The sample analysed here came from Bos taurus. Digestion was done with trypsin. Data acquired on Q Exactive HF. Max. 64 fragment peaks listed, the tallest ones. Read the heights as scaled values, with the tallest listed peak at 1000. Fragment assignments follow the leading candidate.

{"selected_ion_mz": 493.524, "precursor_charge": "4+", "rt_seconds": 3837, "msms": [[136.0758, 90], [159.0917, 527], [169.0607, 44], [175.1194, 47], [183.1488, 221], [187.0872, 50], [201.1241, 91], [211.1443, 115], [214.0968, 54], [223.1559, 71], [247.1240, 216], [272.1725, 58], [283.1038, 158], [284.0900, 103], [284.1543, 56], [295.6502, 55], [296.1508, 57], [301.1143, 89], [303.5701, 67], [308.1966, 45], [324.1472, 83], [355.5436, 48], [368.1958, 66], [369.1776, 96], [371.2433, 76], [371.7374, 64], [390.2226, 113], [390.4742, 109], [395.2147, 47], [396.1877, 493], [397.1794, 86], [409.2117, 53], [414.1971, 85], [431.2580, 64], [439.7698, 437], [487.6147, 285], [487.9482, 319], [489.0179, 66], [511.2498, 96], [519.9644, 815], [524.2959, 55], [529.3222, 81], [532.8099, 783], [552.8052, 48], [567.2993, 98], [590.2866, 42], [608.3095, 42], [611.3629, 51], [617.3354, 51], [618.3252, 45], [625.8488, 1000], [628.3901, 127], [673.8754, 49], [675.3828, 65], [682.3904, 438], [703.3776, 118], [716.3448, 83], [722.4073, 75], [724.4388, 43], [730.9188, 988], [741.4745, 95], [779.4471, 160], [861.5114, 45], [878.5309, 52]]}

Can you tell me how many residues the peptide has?
Peptide length = 16 residues.

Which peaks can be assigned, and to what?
{"y9²⁺": 625.85, "y11²⁺": 730.92, "y12³⁺": 519.96, "y8²⁺": 532.81, "imm. W": 159.09, "b4-H2O": 396.19, "y10²⁺": 682.39, "y7²⁺": 439.77, "y11³⁺ 13C": 487.95, "y11³⁺": 487.61, "int LP-CO": 183.15, "y12²⁺": 779.45, "b3-H2O": 283.10, "y5": 628.39, "b7-H2O": 703.38, "int LP": 211.14, "b3-NH3": 284.09, "b5": 511.25, "y6": 741.47, "int VT": 201.12, "b3": 301.11, "b4": 414.20, "int WH": 324.15, "y4": 529.32, "y6²⁺": 371.24, "y11-NH3²⁺": 722.41, "precursor-H2O⁴⁺": 489.02, "y7-NH3²⁺": 431.26, "y2": 272.17, "int WH-CO": 296.15, "y8-NH3²⁺": 524.30, "y7": 878.53, "y9-NH3²⁺": 617.34, "y5-NH3": 611.36, "y10-NH3²⁺": 673.88, "y8³⁺": 355.54, "y1": 175.12, "int LPP": 308.20, "y7-NH3": 861.51, "b2-NH3": 169.06, "y6-NH3": 724.44, "b6": 608.31, "b6-H2O": 590.29}

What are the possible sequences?
QGDLPPLWWHIVTRPR
Confidence in the match: confident
Competing matches: nothing close

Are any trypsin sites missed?
Count: 0.

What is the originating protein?
NADH dehydrogenase [ubiquinone] 1 beta subcomplex subunit 9 (NDUFB9, Q02369), residues 160 to 175.